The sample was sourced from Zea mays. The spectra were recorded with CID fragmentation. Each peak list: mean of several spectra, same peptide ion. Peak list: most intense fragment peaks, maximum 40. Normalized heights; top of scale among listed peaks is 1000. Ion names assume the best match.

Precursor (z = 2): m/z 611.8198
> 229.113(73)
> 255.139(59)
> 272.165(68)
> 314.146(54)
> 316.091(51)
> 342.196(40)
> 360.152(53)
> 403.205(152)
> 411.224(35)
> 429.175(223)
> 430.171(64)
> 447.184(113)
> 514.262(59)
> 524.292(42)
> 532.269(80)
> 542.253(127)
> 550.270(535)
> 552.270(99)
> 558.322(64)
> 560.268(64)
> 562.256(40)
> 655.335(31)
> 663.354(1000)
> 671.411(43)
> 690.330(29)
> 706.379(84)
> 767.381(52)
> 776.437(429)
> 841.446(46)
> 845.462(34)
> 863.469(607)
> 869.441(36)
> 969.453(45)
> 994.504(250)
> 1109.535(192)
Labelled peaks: 272.165 [y2]; 403.205 [y3]; 550.270 [y4]; 663.354 [y5]; 776.437 [y6]; 863.469 [y7]; 994.504 [y8]; 1109.535 [y9]; 229.113 [b2]; 360.152 [b3]; 447.184 [b4]; 560.268 [b5]; 255.139 [y2-NH3]; 532.269 [y4-H2O]; 845.462 [y7-H2O]; 429.175 [b4-H2O]; 542.253 [b5-H2O]; 655.335 [b6-H2O]; 430.171 [b4-H2O 13C]
Best hit: LDMSIIFMPR
Match probability: 0.99
Mods: none
Molecular formula: C55H91N13O14S2
Calculated monoisotopic mass: 1221.6250 Da
Intensity explained: 84%
Residues the ladder does not order: P9-R10